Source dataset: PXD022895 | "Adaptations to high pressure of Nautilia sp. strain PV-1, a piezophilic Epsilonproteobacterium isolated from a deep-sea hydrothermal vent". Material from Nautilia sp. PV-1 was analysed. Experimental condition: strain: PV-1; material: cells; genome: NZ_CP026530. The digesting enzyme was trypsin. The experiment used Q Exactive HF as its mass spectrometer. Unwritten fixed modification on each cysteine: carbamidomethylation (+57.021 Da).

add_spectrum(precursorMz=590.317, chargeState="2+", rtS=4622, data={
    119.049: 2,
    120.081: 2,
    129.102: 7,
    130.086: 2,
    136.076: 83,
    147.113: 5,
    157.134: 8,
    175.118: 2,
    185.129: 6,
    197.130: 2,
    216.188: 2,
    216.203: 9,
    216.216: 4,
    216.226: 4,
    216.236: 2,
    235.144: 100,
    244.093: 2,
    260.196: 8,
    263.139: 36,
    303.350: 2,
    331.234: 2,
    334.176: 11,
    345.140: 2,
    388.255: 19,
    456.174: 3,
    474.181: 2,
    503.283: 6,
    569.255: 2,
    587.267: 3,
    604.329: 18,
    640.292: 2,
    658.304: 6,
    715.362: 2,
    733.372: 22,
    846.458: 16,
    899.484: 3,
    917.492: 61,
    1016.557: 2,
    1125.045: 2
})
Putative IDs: {"YVALETDGALK": "99%"}
Modified residues: none
Molecular formula: C53H86N12O18
Theoretical neutral mass: 1178.6183 Da
Explained intensity: 89%
Precursor neutral mass: 1178.619 Da
Fragment matches:
y1-H2O+ 129.10
y1-NH3+ 130.09
immonium Y 136.08
y1+ 147.11
int AL-CO 157.13
int AL 185.13
a2+ 235.14
int DGA 244.09
y2+ 260.20
b2+ 263.14
y3+ 331.23
b3+ 334.18
int TDGA 345.14
y4+ 388.26
y5+ 503.28
y6+ 604.33
y7-H2O+ 715.36
y7+ 733.37
y8+ 846.46
y9-H2O+ 899.48
y9+ 917.49
y10+ 1016.56